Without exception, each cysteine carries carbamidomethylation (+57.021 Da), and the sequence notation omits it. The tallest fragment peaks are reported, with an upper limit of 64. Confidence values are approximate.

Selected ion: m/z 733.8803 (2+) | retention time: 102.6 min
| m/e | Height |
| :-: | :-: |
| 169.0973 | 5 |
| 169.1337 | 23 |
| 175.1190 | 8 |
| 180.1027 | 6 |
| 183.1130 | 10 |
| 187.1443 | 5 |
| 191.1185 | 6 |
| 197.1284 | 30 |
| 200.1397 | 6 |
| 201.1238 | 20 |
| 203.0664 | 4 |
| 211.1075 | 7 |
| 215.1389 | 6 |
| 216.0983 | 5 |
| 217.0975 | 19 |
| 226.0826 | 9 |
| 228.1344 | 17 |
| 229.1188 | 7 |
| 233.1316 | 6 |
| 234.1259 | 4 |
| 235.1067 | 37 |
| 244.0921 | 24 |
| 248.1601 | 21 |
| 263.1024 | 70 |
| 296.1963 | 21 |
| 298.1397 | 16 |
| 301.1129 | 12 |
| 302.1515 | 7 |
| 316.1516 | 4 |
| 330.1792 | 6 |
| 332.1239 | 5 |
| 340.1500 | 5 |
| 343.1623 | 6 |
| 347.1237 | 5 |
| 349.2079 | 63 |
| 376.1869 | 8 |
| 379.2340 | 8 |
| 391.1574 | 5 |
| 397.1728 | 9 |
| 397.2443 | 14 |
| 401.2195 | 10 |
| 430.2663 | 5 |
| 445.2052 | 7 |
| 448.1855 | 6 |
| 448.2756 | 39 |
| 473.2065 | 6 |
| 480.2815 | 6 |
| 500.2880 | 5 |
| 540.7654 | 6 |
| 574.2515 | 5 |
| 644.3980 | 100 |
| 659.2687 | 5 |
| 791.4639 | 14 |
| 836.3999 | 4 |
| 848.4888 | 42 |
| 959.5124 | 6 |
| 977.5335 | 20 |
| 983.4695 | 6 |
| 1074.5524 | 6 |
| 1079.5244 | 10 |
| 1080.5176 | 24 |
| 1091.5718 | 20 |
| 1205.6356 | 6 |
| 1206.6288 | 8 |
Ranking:
#1 FDLNEGFPVVTTK 99%
Mods: none; Formula: C68H103N15O21; Error: +0.5 ppm; Explained intensity: 76%; Cleavages seen: 9 of 12; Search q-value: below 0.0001; Residues whose order the peaks leave open: F1-D2, P8-V9, T12-K13
Assigned peaks:
internal-PV-CO: 169.1337
internal-VT-H2O: 183.1130
internal-PV: 197.1284
internal-LN-CO: 200.1397
internal-VT: 201.1238
internal-NE-CO: 216.0983
internal-NE-H2O: 226.0826
internal-LN: 228.1344
internal-DL: 229.1188
a2: 235.1067
internal-NE: 244.0921
y2: 248.1601
b2: 263.1024
internal-PVV: 296.1963
internal-NEG: 301.1129
internal-GFP: 302.1515
internal-DLN: 343.1623
y3: 349.2079
b3: 376.1869
internal-PVVT: 397.2443
internal-GFPV: 401.2195
y4-H2O: 430.2663
internal-NEGF: 448.1855
y4: 448.2756
b4-NH3: 473.2065
y6: 644.3980
b6-NH3: 659.2687
y7: 791.4639
y8: 848.4888
y9-H2O: 959.5124
y9: 977.5335
y10-NH3: 1074.5524
y10: 1091.5718

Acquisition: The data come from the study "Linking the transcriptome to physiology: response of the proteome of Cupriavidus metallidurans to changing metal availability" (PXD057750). Species: Cupriavidus metallidurans CH34. Recorded for this sample: medium: Tris-buffered mineral salt medium with sodium gluconate. Peptides were produced with trypsin as the protease. The instrument in this experiment was Orbitrap Exploris 480; ions were fragmented by HCD.